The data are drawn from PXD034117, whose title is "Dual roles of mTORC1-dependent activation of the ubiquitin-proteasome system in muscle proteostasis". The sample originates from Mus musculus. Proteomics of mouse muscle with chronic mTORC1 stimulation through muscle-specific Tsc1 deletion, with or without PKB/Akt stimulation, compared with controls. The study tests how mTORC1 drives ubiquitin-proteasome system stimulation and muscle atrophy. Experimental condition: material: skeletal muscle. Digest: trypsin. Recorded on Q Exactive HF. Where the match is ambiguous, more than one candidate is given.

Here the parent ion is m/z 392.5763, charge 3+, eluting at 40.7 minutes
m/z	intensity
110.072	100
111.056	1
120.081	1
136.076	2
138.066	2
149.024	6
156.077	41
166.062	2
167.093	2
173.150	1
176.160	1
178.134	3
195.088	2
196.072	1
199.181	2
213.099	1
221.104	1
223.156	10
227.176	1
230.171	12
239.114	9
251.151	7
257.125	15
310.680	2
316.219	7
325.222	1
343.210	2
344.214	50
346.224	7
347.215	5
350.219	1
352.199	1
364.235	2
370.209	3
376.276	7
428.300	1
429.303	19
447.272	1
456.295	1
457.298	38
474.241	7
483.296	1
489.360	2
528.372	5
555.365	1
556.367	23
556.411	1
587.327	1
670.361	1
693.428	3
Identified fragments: 156.08: y1 +H | 257.13: y2 +T | 370.21: y3 +I | 483.30: y4 +I | 310.68: y5^2 +H | 344.21: b1 +[TMT6plex]-N | 457.30: b2 +L | 556.37: b3 +V | 693.43: b4 +H | 347.22: b4^2 | 138.07: y1-H2O | 239.11: y2-H2O | 352.20: y3-H2O | 316.22: a1 | 429.30: a2 | 528.37: a3 | 199.18: internal II-CO | 223.16: internal HI-CO | 227.18: internal II | 251.15: internal HI | 350.22: internal LVH | 364.24: internal HII | 110.07: immonium H | 230.17: whole tag
Best hit: [TMT6plex]-NLVHIITH
Confidence: 99%
Runners-up: none found
Monoisotopic mass: 1174.7025 Da; Error: +3.9 ppm; Share of listed intensity explained: 86%; Cleavages seen: 7 of 7; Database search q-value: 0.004; Species: Mus musculus; Observed mass: 1174.707 Da; Peptide ends: one end was not made by the enzyme